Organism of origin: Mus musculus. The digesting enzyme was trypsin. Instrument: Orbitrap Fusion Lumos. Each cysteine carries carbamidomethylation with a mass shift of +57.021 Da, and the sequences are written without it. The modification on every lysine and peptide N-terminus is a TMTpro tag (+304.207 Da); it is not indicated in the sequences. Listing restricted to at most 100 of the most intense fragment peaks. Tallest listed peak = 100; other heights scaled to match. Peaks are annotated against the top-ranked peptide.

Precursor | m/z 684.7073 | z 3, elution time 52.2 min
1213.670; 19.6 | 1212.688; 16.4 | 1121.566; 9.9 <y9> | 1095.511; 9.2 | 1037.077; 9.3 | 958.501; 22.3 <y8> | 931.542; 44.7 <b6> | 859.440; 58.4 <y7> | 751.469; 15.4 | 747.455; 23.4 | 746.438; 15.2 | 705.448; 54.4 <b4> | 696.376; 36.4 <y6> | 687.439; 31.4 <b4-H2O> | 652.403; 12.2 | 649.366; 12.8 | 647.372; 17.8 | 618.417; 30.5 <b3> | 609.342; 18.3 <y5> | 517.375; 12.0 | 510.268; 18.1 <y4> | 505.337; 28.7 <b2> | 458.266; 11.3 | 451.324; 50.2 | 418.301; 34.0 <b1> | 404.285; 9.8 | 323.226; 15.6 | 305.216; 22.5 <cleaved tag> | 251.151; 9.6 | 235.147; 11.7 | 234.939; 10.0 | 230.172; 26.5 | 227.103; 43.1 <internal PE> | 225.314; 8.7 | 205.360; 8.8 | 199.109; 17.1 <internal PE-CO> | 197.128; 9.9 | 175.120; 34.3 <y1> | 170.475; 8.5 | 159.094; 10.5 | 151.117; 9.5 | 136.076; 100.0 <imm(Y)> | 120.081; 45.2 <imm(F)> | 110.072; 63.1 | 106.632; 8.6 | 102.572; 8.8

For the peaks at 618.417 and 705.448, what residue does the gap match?
Spacing 87.031 -> serine (S), residue mass 87.032.

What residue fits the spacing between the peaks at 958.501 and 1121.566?
Measured gap 163.065 versus residue mass 163.063: a match to tyrosine (Y).

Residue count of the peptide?
Its length is 15 residues.

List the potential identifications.
ISLSPEYVYSVSTFR
Match confidence: 0.99

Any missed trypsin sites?
There are none.

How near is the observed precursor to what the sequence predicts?
theoretical_mz=684.7039; error=+4.9 ppm.